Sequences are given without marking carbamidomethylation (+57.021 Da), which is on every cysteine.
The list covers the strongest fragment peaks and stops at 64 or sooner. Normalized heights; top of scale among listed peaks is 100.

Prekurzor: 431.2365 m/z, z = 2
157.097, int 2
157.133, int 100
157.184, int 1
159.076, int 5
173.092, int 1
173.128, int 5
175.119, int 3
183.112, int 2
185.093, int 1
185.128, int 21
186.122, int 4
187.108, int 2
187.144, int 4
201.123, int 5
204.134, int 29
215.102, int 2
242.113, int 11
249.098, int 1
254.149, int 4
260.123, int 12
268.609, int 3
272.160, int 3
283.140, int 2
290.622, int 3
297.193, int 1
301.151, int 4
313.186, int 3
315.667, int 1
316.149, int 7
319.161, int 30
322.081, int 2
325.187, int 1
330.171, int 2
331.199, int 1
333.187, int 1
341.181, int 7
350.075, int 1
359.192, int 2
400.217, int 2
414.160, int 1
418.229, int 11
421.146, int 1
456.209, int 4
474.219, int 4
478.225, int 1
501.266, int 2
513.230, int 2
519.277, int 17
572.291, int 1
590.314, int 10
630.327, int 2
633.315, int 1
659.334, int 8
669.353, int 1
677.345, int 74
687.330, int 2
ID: AISATVDGK, probability 0.99
Formula: C36H64N10O14; Calculated mass: 860.4603 Da; Backbone bonds with an ion: 6 of 8; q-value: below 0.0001; Source protein: Threonine--tRNA ligase (thrS, Q5LTX8); Protein positions: 37-45; Protein's organism: Ruegeria pomeroyi; Neutral mass: 860.458 Da; Stretches of unproven order: A1-I2, G8-K9
Identified fragments:
204.13	y2
319.16	y3
418.23	y4
519.28	y5
590.31	y6
677.35	y7
185.13	b2
272.16	b3
186.12	y2-18
187.11	y2-17
301.15	y3-18
400.22	y4-18
501.27	y5-18
659.33	y7-18
330.17	y7-18^2+
254.15	b3-18
325.19	b4-18
157.13	a2
159.08	int SA
173.09	int AT
173.13	int IS-28
183.11	int IS-18
201.12	int IS
215.10	int VD
242.11	int SAT-18
260.12	int SAT
316.15	int TVD
359.19	int SATV

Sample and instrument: Organisms in this study: Alteromonas macleodii and Ruegeria pomeroyi DSS-3. Sample details: strain: DSS-3; material: cells; medium: acetate. Digestion was done with trypsin. Data were collected on Orbitrap Fusion.